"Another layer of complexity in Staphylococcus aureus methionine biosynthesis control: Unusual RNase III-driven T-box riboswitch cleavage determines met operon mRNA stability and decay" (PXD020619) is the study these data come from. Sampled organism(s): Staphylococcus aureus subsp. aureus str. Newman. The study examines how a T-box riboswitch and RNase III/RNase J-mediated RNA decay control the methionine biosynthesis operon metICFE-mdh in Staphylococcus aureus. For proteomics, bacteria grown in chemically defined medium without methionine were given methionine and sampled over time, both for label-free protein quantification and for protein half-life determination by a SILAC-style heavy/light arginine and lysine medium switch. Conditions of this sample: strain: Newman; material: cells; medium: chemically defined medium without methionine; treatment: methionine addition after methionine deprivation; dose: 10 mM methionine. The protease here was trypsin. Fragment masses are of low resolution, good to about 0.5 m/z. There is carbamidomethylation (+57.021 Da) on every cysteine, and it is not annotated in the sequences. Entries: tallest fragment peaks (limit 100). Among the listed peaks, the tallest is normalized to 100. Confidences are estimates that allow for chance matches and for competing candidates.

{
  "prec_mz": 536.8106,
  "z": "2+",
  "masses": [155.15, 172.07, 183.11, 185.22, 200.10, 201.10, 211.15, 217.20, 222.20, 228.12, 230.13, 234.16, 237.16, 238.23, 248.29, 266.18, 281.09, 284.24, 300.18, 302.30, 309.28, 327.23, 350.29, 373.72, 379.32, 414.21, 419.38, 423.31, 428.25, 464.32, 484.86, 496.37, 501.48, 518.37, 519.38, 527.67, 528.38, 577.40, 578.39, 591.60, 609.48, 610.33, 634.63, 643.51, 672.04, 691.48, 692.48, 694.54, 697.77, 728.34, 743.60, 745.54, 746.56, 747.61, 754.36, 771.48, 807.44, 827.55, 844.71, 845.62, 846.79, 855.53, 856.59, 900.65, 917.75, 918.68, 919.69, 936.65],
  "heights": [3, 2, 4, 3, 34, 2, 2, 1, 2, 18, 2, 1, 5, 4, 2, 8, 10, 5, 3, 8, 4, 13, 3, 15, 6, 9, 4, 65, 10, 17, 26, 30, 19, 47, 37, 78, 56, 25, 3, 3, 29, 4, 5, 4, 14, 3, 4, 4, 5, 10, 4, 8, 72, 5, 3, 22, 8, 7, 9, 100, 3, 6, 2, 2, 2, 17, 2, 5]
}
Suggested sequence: NIVHIGHFK(+8) (prob. 0.99)
Modified residues: a heavy SILAC label on K9
Formula: C44[13C]6H77N13[15N]2O11
Intensity explained: 62%
Cleavages seen: 6 of 8
Protein: Uncharacterized hydrolase SAV1398 (SAV1398, Q99U87)
Protein positions: 225-233
Species: Staphylococcus aureus
Neutral mass: 1071.607 Da
Peak assignments:
155.15 → y(1)
200.10 → a(2)
211.15 → b(2)-NH3
228.12 → b(2)
284.24 → y(2)-H2O
302.30 → y(2)
309.28 → b(3)-H2O
327.23 → b(3)
373.72 → y(6)(2+)
423.31 → y(7)(2+)
464.32 → b(4)
496.37 → y(4)
527.67 → parent-H2O(2+)
577.40 → b(5)
578.39 → b(5) isotope
609.48 → y(5)
610.33 → y(5) isotope
746.56 → y(6)
747.61 → y(6) isotope
771.48 → b(7)
827.55 → y(7)-H2O
845.62 → y(7)
846.79 → y(7) isotope
900.65 → b(8)-H2O
918.68 → b(8)
919.69 → b(8) isotope